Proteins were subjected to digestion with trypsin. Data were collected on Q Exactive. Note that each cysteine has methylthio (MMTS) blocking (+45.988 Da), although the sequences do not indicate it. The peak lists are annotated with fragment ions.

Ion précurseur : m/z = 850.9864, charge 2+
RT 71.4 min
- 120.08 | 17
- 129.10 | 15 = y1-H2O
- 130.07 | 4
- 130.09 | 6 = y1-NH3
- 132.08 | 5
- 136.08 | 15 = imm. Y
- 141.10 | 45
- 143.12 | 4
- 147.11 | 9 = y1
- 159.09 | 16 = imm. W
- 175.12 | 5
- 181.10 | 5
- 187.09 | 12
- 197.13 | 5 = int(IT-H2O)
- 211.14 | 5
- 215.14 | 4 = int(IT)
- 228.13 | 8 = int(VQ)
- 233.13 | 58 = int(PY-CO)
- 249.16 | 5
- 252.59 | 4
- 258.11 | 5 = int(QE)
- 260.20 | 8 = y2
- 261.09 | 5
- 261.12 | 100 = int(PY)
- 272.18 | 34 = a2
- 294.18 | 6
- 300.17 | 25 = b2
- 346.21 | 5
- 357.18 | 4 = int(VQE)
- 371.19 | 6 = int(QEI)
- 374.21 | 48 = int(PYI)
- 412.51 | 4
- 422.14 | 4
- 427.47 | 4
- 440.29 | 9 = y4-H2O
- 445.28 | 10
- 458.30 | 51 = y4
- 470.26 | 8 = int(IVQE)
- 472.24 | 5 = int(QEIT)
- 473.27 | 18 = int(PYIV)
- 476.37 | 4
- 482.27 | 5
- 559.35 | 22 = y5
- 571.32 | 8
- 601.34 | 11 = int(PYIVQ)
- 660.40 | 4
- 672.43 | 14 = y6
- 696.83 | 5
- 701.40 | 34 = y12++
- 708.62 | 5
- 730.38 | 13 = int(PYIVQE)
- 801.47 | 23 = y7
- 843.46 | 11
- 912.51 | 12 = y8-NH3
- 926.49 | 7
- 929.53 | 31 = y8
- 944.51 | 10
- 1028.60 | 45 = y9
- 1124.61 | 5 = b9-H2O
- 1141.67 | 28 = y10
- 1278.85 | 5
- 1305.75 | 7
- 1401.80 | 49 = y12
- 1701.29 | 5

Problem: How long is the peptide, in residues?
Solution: It contains 14 residues.

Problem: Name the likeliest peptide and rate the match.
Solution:
1) IWPYIVQEITPTLK, probability 0.99

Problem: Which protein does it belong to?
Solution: Cytochrome c oxidase subunit 5A, mitochondrial (LOC103510081, A0A1S4ECN5), residues 118 to 131 (other genes whose proteins hold it: 1).

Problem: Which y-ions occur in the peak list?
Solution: y1, y2, y4, y5, y6, y7, y8, y9, y10 and y12.